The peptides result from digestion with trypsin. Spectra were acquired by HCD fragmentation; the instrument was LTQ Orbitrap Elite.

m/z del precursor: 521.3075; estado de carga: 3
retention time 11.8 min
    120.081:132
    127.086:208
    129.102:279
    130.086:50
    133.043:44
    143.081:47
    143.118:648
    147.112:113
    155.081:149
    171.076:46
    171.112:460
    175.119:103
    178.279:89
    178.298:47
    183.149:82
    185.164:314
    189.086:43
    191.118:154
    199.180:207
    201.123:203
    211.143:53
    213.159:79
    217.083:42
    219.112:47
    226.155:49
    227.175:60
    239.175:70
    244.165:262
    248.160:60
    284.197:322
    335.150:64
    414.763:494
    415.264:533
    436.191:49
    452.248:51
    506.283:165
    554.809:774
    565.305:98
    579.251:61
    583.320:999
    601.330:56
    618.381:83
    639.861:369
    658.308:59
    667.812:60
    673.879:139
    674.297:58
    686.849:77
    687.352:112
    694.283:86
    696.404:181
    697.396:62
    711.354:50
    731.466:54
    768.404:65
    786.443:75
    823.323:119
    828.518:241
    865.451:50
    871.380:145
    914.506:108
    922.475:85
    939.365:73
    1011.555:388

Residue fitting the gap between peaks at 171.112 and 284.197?
Subtraction gives 113.085, which matches the residue mass of leucine or isoleucine (L/I) (113.084).

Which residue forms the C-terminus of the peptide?
Lysine, symbol K.

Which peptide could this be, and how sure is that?
AVLLGPPGAGKGTQAPK
Estimated confidence: 0.99

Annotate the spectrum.
583.320  y13^2
554.809  y12^2
143.118  a2
171.112  b2
1011.555  y11
639.861  y14^2
284.197  b3
185.164  internal VL-CO
129.102  y1-H2O
244.165  y2
127.086  internal GP-CO
199.180  internal LL-CO
696.404  y15^2
506.283  y11^2
155.081  internal GP
147.112  y1
914.506  y10
213.159  internal VL
786.443  y8
227.175  internal LL
601.330  y6
130.086  y1-NH3
226.155  y2-H2O

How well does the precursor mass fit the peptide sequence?
The calculated m/z is 521.3069, so the error is +1.2 ppm.